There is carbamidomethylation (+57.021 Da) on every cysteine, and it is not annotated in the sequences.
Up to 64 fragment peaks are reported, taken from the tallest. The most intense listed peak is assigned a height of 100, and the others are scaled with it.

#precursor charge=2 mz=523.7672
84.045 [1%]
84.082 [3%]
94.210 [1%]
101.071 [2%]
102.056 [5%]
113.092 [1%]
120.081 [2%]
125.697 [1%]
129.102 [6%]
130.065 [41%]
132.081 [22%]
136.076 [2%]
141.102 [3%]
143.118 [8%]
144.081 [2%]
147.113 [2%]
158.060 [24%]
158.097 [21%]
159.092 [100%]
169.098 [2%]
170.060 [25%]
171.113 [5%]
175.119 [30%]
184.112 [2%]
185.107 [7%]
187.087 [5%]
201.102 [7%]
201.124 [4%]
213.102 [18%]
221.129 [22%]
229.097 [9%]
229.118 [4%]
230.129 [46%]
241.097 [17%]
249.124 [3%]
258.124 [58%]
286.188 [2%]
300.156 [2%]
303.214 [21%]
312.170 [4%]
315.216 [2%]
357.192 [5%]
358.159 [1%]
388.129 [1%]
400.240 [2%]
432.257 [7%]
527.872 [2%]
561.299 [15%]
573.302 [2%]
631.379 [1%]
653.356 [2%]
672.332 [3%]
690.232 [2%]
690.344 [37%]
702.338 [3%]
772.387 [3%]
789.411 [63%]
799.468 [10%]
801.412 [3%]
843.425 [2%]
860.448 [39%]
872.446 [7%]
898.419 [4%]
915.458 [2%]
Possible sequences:
1. WAVEEEKR, probability 99%
Modified residues: none
Chemical formula: C46H71N13O15
Calculated monoisotopic mass: 1045.5193 Da
Backbone bonds with an ion: 7 of 7
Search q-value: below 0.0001
From protein: Small ribosomal subunit protein mS41 (LtaPh_3306500, A0A640KQY2)
Species: Leishmania tarentolae
Observed mass: 1045.520 Da
Residues whose order the peaks leave open: none
Interpreted peaks: 175.119 y1 +R, 303.214 y2 +K, 432.257 y3 +E, 561.299 y4 +E, 690.344 y5 +E, 789.411 y6 +V, 860.448 y7 +A, 258.124 b2 +WA, 357.192 b3 +V, 286.188 y2-NH3, 672.332 y5-H2O, 772.387 y6-NH3, 843.425 y7-NH3, 230.129 a2, 143.118 internal AV-CO, 171.113 internal AV, 201.124 internal VE-CO, 229.118 internal VE, 300.156 internal AVE, 358.159 internal VEE, 84.045 immonium E-H2O, 84.082 immonium K-NH3, 102.056 immonium E, 159.092 immonium W

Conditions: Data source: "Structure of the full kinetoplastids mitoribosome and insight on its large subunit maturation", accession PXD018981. Species in the dataset: Leishmania tarentolae and Trypanosoma cruzi cruzi. Protein cleavage by trypsin. Note that the instrument was Q Exactive.